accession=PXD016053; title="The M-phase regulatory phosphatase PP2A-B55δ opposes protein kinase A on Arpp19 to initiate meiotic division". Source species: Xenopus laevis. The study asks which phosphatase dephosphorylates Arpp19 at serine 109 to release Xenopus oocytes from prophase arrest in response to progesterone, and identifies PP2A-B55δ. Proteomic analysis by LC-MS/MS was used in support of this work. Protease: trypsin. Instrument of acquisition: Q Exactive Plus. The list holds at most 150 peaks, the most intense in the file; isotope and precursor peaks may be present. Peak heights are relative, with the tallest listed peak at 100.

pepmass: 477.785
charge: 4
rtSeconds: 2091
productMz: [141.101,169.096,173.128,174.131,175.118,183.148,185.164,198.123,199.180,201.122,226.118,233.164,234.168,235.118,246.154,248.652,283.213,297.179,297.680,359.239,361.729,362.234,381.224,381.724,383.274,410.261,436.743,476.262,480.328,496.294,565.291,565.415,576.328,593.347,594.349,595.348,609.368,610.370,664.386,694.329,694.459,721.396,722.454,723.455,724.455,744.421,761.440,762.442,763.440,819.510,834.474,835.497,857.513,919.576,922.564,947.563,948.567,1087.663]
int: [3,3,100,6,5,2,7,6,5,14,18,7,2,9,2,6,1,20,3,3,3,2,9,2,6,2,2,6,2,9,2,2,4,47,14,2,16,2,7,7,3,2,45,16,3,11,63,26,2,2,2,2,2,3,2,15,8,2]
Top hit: SIIIRPLEPQPAPHLAR [99%]
Chemical formula: C87H146N26O22
Explained intensity: 71%
Bond coverage: 9 of 16
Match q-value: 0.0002
Measured neutral mass: 1907.111 Da
Labelled peaks: 175.118 y1 +R; 246.154 y2 +A; 359.239 y3 +L; 496.294 y4 +H; 248.652 y4++; 593.347 y5 +P; 297.179 y5++; 664.386 y6 +A; 761.440 y7 +P; 381.224 y7++; 201.122 b2 +SI; 922.564 b8; 576.328 y5-NH3; 744.421 y7-NH3; 436.743 y8-NH3++; 173.128 a2; 141.101 int PA-CO; 169.096 int PA; 198.123 int PQ-CO; 226.118 int PQ; 235.118 int PH; 383.274 int IIR; 480.328 int IIRP; 565.291 int PLEPQ; 174.131 a2 M+1; 297.680 y5++ M+1; 381.724 y7++ M+1; 594.349 y5 M+1; 595.348 y5 M+2; 762.442 y7 M+1; 763.440 y7 M+2